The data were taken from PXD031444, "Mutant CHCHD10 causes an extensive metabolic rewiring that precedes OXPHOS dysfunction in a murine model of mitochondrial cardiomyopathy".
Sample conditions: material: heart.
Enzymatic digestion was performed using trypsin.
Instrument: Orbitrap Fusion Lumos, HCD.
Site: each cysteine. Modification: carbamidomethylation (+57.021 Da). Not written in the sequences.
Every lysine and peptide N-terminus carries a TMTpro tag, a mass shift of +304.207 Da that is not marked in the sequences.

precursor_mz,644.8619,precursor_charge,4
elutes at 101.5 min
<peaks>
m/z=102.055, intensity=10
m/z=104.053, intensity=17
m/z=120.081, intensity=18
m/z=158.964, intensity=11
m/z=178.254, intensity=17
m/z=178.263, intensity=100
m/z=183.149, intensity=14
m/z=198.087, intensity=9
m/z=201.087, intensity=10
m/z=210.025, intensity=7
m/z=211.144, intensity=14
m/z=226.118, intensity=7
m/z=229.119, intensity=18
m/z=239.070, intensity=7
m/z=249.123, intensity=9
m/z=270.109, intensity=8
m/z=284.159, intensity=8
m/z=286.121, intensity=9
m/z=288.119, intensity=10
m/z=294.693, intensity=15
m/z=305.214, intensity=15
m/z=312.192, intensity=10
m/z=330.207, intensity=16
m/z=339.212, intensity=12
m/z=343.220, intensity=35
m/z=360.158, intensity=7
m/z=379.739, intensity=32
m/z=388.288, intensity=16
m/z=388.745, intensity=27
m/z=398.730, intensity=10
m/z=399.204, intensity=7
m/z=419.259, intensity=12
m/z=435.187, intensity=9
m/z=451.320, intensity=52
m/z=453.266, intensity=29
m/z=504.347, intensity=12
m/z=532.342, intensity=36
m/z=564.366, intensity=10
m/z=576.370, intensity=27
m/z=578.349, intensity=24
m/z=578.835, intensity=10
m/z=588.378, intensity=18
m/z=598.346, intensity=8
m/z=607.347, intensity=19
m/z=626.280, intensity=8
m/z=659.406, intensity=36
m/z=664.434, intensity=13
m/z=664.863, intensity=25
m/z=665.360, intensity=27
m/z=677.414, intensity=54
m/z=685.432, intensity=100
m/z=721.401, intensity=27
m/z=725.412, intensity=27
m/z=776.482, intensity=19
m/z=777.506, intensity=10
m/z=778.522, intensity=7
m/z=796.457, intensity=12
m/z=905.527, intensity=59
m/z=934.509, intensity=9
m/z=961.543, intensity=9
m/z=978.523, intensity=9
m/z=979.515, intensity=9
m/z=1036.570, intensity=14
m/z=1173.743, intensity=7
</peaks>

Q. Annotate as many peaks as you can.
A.
  451.320 y1
  588.378 y2
  294.693 y2(2+)
  685.432 y3
  343.220 y3(2+)
  578.835 y8(2+)
  607.347 y9(2+)
  664.863 y10(2+)
  721.401 y11(2+)
  576.370 b3
  677.414 b4
  776.482 b5
  905.527 b6
  1036.570 b7
  598.346 y9-18(2+)
  659.406 b4-18
  183.149 LP-28 internal
  211.144 LP internal
  229.119 VE internal
  270.109 TGQ(deam)-18 internal
  288.119 TGQ(deam) internal
  360.158 VEM internal
  102.055 Imm-E
  104.053 Imm-M
  305.214 intact tag
  665.360 y10(2+) iso1

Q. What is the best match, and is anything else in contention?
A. SIATVEMVIDGATGQ(deam)LPHK
Est. probability: 0.85
Other possibilities: nothing close

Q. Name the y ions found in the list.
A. y1, y2, y3, y8, y9, y10 and y11.

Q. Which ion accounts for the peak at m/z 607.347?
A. m/z 607.347 is y9(2+): the last 9 residues (GATGQLPHK), charge 2+.